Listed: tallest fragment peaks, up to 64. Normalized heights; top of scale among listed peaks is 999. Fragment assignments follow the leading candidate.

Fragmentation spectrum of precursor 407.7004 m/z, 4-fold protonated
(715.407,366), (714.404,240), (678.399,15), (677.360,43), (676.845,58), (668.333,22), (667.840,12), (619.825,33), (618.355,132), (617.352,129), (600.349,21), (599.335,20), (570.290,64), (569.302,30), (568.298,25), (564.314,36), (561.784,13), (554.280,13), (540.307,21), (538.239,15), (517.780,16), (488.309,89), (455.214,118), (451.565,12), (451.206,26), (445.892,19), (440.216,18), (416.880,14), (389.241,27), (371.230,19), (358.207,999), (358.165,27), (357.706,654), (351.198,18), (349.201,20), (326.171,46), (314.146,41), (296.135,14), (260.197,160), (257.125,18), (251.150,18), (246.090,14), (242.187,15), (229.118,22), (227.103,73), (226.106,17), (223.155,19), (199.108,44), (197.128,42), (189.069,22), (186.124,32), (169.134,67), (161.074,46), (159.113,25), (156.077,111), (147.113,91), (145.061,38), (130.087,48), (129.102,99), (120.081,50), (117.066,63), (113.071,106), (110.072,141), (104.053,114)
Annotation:
* 156.077 = y1
* 257.125 = y2
* 314.146 = y3
* 451.206 = y4
* 226.106 = y4^2+
* 538.239 = y5
* 570.290 = y10^2+
* 619.825 = y11^2+
* 676.845 = y12^2+
* 451.565 = y12^3+
* 145.061 = b2
* 296.135 = y3-H2O
* 667.840 = y12-H2O^2+
* 668.333 = y12-NH3^2+
* 117.066 = a2
* 104.053 = imm M
* 110.072 = imm H
* 120.081 = imm F
ID: SGMNVARLNFSHGTH (near certain, 99%)
Modifications: none | Elemental formula: C68H106N24O21S | Calculated monoisotopic mass: 1626.7685 Da | Intensity explained: 17% | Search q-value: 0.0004 | Source protein: Pyruvate kinase PKM (Pkm, P52480) | Residues: 67-81 | Organism: Mus musculus | Neutral mass: 1626.772 Da

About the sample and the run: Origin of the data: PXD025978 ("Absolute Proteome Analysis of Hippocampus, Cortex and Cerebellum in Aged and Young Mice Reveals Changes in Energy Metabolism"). The material is from Mus musculus. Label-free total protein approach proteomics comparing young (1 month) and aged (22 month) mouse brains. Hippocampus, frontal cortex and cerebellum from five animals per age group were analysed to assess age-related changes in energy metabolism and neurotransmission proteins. Recorded for this sample: strain: C57BL/10J; extract: SDS lysate, MED FASP LysC and trypsin digest. The enzyme used for digestion was trypsin. Mass spectrometer: Q Exactive HF. Fragmentation method: HCD.